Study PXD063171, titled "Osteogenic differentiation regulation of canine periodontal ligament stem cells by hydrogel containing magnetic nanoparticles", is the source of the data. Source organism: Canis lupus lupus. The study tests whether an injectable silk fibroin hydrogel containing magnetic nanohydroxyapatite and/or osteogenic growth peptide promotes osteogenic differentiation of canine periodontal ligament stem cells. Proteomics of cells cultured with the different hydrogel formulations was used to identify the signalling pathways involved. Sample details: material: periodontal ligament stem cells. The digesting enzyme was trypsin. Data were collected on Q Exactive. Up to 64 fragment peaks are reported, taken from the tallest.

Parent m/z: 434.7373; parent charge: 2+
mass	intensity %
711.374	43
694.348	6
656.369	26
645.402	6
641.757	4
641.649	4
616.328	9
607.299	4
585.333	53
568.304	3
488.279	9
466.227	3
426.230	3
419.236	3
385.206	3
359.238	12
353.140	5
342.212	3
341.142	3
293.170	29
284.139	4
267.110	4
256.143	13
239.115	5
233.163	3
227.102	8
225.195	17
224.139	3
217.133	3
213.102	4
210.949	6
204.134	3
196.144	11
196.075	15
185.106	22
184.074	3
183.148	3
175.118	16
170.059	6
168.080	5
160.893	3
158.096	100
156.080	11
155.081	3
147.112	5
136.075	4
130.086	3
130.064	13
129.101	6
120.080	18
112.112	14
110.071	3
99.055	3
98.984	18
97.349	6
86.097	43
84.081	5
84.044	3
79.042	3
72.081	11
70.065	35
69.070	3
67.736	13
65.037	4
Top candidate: (+26.02)-WAPELAR (moderate)
Fragment assignments: 585.333 is y5, 86.097 is imm. L/I, 70.065 is imm. P, 293.170 is y5(2+), 656.369 is y6, 185.106 is a1, 175.118 is y1, 256.143 is a2, 359.238 is y3, 488.279 is y4, 694.348 is b6, 213.102 is b1, 284.139 is b2, 84.044 is imm. E-H2O, 342.212 is y3-NH3, 568.304 is y5-NH3